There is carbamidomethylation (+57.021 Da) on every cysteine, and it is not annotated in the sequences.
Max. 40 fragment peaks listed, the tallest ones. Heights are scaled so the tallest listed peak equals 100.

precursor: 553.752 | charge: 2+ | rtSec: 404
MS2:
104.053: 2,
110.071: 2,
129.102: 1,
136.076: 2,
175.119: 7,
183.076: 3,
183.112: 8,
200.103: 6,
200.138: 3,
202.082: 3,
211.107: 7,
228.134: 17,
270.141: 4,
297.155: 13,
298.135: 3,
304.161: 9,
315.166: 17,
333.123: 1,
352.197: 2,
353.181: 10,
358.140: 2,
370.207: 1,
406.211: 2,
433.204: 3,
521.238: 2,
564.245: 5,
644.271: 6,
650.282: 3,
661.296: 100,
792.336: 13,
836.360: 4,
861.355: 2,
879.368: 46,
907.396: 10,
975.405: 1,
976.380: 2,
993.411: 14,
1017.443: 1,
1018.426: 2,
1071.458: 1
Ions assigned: 661.296 [y_5], 879.368 [y_7], 228.134 [b_2], 315.166 [b_3], 993.411 [y_8], 297.155 [b_3-H2O], 792.336 [y_6], 304.161 [y_2], 175.119 [y_1], 211.107 [b_2-NH3], 644.271 [y_5-NH3], 564.245 [y_4], 200.138 [a_2], 202.082 [int(NS)], 433.204 [y_3], 976.380 [y_8-NH3], 861.355 [y_7-H2O], 104.053 [imm(M)], 358.140 [int(PME)], 333.123 [int(NSM)], 975.405 [y_8-H2O]
Match: LNSMPMEER
Estimated probability: 99%
Other contenders: none
Modified residues: none | Elemental formula: C44H75N13O16S2 | Calculated monoisotopic mass: 1105.4896 Da | Matched intensity: 80% | Order not fixed by the main ion series: none

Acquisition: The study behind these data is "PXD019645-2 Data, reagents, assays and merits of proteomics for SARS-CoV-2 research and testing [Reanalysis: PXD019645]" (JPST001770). The digest was prepared with trypsin. Measured on Orbitrap Fusion Lumos.